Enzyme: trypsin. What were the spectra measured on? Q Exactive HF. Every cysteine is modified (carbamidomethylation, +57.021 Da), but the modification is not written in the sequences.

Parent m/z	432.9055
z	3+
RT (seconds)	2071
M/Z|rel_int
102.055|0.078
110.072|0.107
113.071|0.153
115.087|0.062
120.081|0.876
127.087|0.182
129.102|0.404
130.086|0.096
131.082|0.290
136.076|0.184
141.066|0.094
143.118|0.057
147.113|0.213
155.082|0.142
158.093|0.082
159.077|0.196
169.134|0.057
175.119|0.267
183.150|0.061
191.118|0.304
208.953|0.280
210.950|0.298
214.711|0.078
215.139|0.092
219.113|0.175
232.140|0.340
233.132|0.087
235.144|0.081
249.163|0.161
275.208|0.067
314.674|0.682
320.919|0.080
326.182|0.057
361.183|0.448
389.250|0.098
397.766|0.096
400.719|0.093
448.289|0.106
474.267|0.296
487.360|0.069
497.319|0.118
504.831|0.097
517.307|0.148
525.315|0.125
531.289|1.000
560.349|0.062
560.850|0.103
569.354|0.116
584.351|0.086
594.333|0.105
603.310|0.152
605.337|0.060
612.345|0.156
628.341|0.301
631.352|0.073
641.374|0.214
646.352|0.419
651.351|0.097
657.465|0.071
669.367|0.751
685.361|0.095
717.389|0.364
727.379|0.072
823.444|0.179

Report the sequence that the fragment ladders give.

For precursor m/z 432.9055 and charge 3+: neutral mass 1295.695 Da.

The y series is read from the C-terminus and starts from water plus a proton (19.018):
y1 175.119: +156.101 = R
y2 232.140: +57.021 = G
y3 361.183: +129.043 = E
y4 474.267: +113.084 = L/I
y5 531.289: +57.022 = G
y6 628.341: +97.052 = P
y7 685.361: +57.020 = G
The whole peptide (MH+) lies 611.34 above the last y ion, matching a gap (residues unknown)

The b series goes from the N-terminus, and its starting value is a proton (1.007):
b2 159.077: +158.070 = a gap that may be A + S, or G + T (this step gives no order)
b 525.315: +366.238 = a gap (residues unknown)
b 612.345: +87.030 = S
b 669.367: +57.022 = G
b 823.444: +154.077 = a gap that may be G + P (this step gives no order)

Combined: [158.070 Da][366.238 Da]SGPGLEGR. These steps give only the mass of each gap. Mass does not tell L from I, so L stands for either.

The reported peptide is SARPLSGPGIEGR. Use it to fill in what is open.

- SA: calculated 158.069, observed 158.070
- RPL: calculated 366.238, observed 366.238
Calculated mass 1295.695 Da; observed 1295.695 Da.

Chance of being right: 99%
Fragment annotation:
175.119 → y1
232.140 → y2
361.183 → y3
474.267 → y4
531.289 → y5
628.341 → y6
314.674 → y6^2
685.361 → y7
605.337 → y12^2
159.077 → b2
158.093 → b3^2
525.315 → b5
612.345 → b6
669.367 → b7
823.444 → b9
141.066 → b2-H2O
594.333 → b6-H2O
651.351 → b7-H2O
326.182 → b7-H2O^2
131.082 → a2
497.319 → a5
584.351 → a6
641.374 → a7
127.087 → int. GP-CO
155.082 → int. GP
102.055 → immonium E
Probable co-eluting peptide: FAEQTLR, charge 2, m/z 432.73; its peaks: b2 219.113, y3 389.250, y4 517.307, y5 646.352, y6 717.389